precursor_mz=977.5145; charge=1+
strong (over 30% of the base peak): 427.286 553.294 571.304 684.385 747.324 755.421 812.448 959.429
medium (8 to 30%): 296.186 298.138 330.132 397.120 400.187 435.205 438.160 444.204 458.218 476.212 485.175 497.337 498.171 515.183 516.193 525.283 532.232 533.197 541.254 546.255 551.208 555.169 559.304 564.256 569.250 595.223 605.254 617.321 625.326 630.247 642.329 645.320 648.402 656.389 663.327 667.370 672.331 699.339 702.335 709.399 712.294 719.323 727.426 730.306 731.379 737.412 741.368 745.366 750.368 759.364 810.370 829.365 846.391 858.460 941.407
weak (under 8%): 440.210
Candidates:
- EEAKLLAGF: very strong
Modifications: none | Formula: C45H72N10O14 | Monoisotopic mass: 976.5229 Da | Error: -16.1 ppm | Intensity explained: 36% | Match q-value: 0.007 | Source protein: Kelch-like protein 7 (KLHL7, Q8IXQ5) | Residues: 22-30 | Taxon: Homo sapiens | Measured neutral mass: 976.507 Da
Fragment matches:
330.132 b3
440.210 b4-H2O
458.218 b4
553.294 b5-H2O
571.304 b5
648.402 y6
656.389 a6
667.370 b6-NH3
684.385 b6
727.426 a7
737.412 b7-H2O
755.421 b7
812.448 b8

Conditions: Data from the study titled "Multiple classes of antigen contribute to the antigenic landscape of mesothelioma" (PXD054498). Sample: Homo sapiens. The sample: material: pleural effusion cells; clinical group: epithelioid malignant pleural mesothelioma; extract: HLA class I peptides (W6/32 immunoprecipitation). The workflow contained no protease digestion step. The measurements were made on Bruker Daltonics timsTOF series.